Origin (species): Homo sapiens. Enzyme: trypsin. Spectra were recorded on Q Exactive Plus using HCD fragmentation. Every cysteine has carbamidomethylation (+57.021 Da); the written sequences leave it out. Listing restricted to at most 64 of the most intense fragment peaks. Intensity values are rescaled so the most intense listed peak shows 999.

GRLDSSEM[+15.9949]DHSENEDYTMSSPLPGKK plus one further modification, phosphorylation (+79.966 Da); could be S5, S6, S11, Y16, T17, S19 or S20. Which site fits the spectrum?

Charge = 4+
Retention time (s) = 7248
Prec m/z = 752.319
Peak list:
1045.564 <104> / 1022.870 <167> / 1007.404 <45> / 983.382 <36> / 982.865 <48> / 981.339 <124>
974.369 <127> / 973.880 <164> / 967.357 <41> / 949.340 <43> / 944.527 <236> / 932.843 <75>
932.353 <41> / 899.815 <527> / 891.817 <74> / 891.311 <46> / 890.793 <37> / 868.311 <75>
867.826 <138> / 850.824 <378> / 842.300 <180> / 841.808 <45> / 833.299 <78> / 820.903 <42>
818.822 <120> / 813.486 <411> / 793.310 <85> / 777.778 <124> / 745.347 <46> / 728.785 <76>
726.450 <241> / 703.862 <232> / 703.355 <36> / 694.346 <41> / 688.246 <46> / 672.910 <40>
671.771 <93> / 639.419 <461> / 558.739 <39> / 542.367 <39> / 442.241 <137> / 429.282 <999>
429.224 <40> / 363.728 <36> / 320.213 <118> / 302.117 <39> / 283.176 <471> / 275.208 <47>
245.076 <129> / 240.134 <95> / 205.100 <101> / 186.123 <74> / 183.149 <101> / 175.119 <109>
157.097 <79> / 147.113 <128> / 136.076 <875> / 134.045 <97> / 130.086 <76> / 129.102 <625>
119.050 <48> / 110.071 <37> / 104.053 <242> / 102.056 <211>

The site is S11, that is, GRLDSSEM[+15.9949]DHS[+79.9663]ENEDYTMSSPLPGKK. Localization to S11 is in line with b7 at 745.347 and b9 at 1007.404; localization to S6 is not. The fragment evidence, b13^2+ at 777.778, b14^2+ at 842.300 and b15^2+ at 899.815, agrees with S11 but not with Y16. b7 at 745.347 and b9 at 1007.404 can be matched with the modification on S11, but not with it on S5.

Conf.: 0.98
Peak labels:
ion	m/z
y4	429.282
immonium Y	136.076
y1-H2O	129.102
b15^2+	899.815
int PGK	283.176
y6	639.419
y8	813.486
b15-H3PO4^2+	850.824
immonium M	104.053
y7	726.450
y9	944.527
immonium E	102.056
b14^2+	842.300
b17-H2O^2+	1022.870
b4	442.241
int ED	245.076
y1	147.113
b13^2+	777.778
b16^2+	981.339
y6^2+	320.213
y10	1045.564
b12-H3PO4^2+	671.771
b14-H3PO4^2+	793.310
b14-H2O^2+	833.299
b13-H3PO4^2+	728.785
y1-NH3	130.086
int GK	186.123
y2	275.208
b7	745.347
b17^3+	688.246
b9	1007.404
b16-H3PO4^2+	932.353
y5	542.367
immonium H	110.071
y7^2+	363.728